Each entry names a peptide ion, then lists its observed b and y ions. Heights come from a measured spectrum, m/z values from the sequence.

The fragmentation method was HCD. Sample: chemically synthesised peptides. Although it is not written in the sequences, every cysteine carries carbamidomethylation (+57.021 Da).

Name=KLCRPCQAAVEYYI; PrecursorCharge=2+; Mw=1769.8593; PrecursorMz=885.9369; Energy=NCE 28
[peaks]
295.165 256 <y2> | 458.229 45 <y3> | 472.234 15 <b7(2+)>
507.752 56 <b8(2+)> | 543.271 295 <b9(2+)> | 558.318 64 <b4>
587.271 27 <y4> | 592.805 361 <b10(2+)> | 657.326 1000 <b11(2+)>
738.858 841 <b12(2+)> | 820.390 400 <b13(2+)> | 943.460 50 <b7>
1014.497 69 <b8> | 1085.534 106 <b9> | 1184.603 151 <b10>
1313.645 169 <b11> | 1476.709 52 <b12>
//

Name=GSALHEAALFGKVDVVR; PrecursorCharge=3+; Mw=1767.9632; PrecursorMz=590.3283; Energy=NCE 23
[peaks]
175.119 83 <y1> | 216.098 42 <b3> | 329.182 112 <b4>
358.227 87 <y6(2+)> | 373.256 91 <y3> | 386.737 133 <y7(2+)>
460.272 169 <y8(2+)> | 466.241 151 <b5> | 488.283 183 <y4>
587.351 396 <y5> | 587.851 134 <y11(2+)> | 591.817 37 <b12(2+)>
595.283 112 <b6> | 641.351 119 <b13(2+)> | 652.372 396 <y12(2+)>
666.321 66 <b7> | 698.865 98 <b14(2+)> | 715.446 28 <y6>
720.902 1000 <y13(2+)> | 737.358 122 <b8> | 772.468 202 <y7>
777.444 201 <y14(2+)> | 812.962 88 <y15(2+)> | 850.442 228 <b9>
919.536 92 <y8> | 997.510 120 <b10> | 1054.532 66 <b11>
//

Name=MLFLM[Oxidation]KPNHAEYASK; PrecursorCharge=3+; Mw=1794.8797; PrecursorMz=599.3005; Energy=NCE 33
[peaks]
147.113 277 <y1> | 234.145 382 <y2> | 245.132 708 <b2>
305.182 217 <y3> | 392.200 181 <b3> | 403.196 59 <y7(2+)>
460.217 29 <y8(2+)> | 468.245 228 <y4> | 505.284 54 <b4>
508.743 244 <y9(2+)> | 564.788 34 <b9(2+)> | 572.791 286 <y10(2+)>
597.288 171 <y5> | 646.309 416 <y11(2+)> | 664.828 26 <b11(2+)>
668.325 249 <y6> | 702.851 522 <y12(2+)> | 746.360 15 <b12(2+)>
776.385 868 <y13(2+)> | 805.384 139 <y7> | 825.394 31 <b14(2+)>
832.927 168 <y14(2+)> | 919.427 82 <y8> | 1016.480 1000 <y9>
1144.575 144 <y10> | 1291.610 32 <y11>
//

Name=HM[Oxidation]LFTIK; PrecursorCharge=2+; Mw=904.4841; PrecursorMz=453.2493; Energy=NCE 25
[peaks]
147.113 1000 <y1> | 260.197 255 <y2> | 285.102 169 <b2>
323.655 53 <b5(2+)> | 361.245 47 <y3> | 398.186 45 <b3>
545.254 39 <b4> | 621.397 263 <y5> | 646.302 299 <b5>
759.386 185 <b6> | 768.432 302 <y6>
//

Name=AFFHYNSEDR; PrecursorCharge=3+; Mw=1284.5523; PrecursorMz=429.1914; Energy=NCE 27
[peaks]
175.119 198 <y1> | 219.113 101 <b2> | 253.614 16 <y4(2+)>
290.146 239 <y2> | 419.188 84 <y3> | 460.696 1000 <y7(2+)>
503.240 24 <b4> | 506.221 190 <y4> | 534.231 614 <y8(2+)>
607.765 274 <y9(2+)> | 620.263 329 <y5> | 666.303 13 <b5>
780.346 14 <b6> | 783.327 990 <y6> | 920.386 116 <y7>
1067.454 11 <y8>
//

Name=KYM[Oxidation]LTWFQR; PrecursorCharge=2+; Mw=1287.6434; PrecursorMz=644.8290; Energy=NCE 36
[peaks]
175.119 396 <y1> | 292.166 174 <b2> | 303.178 130 <y2>
439.201 72 <b3> | 450.246 255 <y3> | 552.285 30 <b4>
636.325 618 <y4> | 653.333 31 <b5> | 737.373 941 <y5>
839.412 38 <b6> | 850.457 1000 <y6> | 986.480 12 <b7>
997.492 317 <y7> | 1160.556 234 <y8>
//

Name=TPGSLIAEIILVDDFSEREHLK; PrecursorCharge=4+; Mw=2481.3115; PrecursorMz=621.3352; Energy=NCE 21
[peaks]
456.245 21 <b5> | 496.588 110 <y12(3+)> | 534.282 107 <y13(3+)>
569.329 51 <b6> | 571.977 24 <y14(3+)> | 580.788 38 <y9(2+)>
638.302 218 <y10(2+)> | 640.366 50 <b7> | 687.836 817 <y11(2+)>
744.378 1000 <y12(2+)> | 769.409 302 <b8> | 800.920 479 <y13(2+)>
857.462 84 <y14(2+)> | 882.493 364 <b9> | 921.983 30 <y15(2+)>
995.577 144 <b10> | 1108.661 21 <b11>
//

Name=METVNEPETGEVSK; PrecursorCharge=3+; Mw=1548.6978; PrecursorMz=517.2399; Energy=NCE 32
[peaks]
147.113 196 <y1> | 234.145 453 <y2> | 261.090 1000 <b2>
333.213 218 <y3> | 362.138 533 <b3> | 423.714 223 <y8(2+)>
461.206 239 <b4> | 462.256 76 <y4> | 519.277 241 <y5>
575.249 254 <b5> | 594.791 59 <y11(2+)> | 620.325 415 <y6>
704.292 179 <b6> | 749.368 100 <y7> | 846.420 389 <y8>
//

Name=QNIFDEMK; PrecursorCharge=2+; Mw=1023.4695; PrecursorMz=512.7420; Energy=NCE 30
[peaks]
147.113 307 <y1> | 243.109 155 <b2> | 278.153 456 <y2>
335.149 12 <y5(2+)> | 356.193 60 <b3> | 391.691 35 <y6(2+)>
407.196 191 <y3> | 522.223 615 <y4> | 669.291 1000 <y5>
782.375 322 <y6> | 878.371 10 <b7> | 896.418 108 <y7>
//

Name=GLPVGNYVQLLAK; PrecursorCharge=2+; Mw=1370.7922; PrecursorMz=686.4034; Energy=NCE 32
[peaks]
147.113 231 <y1> | 171.113 97 <b2> | 218.150 161 <y2>
268.166 212 <b3> | 331.234 88 <y3> | 367.234 66 <b4>
444.318 86 <y4> | 572.377 146 <y5> | 601.351 1000 <y11(2+)>
671.445 170 <y6> | 834.508 147 <y7> | 948.551 70 <y8>
1005.573 979 <y9> | 1104.641 256 <y10> | 1201.694 183 <y11>
//

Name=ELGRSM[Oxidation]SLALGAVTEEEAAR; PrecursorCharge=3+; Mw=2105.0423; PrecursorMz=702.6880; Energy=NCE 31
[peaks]
175.119 174 <y1> | 243.134 66 <b2> | 246.156 55 <y2>
317.193 82 <y3> | 445.724 94 <b8(2+)> | 446.236 109 <y4>
481.242 154 <b9(2+)> | 537.784 53 <b10(2+)> | 566.295 214 <b11(2+)>
575.278 259 <y5> | 601.814 61 <b12(2+)> | 704.321 339 <y6>
777.356 58 <b7> | 805.369 1000 <y7> | 890.440 197 <b8>
904.437 419 <y8> | 932.465 69 <y18(2+)> | 961.477 450 <b9>
975.474 191 <y9> | 1032.496 495 <y10> | 1074.561 129 <b10>
1131.583 89 <b11> | 1145.580 151 <y11> | 1202.620 120 <b12>
1216.617 67 <y12>
//

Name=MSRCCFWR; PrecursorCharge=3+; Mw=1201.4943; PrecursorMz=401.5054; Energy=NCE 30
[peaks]
175.119 202 <y1> | 219.080 6 <b2> | 361.198 133 <y2>
414.668 15 <y5(2+)> | 492.718 82 <y6(2+)> | 508.267 79 <y3>
535.212 6 <b4> | 536.234 1000 <y7(2+)> | 668.297 49 <y4>
695.242 11 <b5> | 828.328 81 <y5>
//

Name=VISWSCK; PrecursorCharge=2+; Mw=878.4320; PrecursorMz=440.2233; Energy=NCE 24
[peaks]
213.160 273 <b2> | 307.143 60 <y2> | 390.689 42 <y6(2+)>
394.175 68 <y3> | 580.255 47 <y4> | 667.287 1000 <y5>
780.371 93 <y6>
//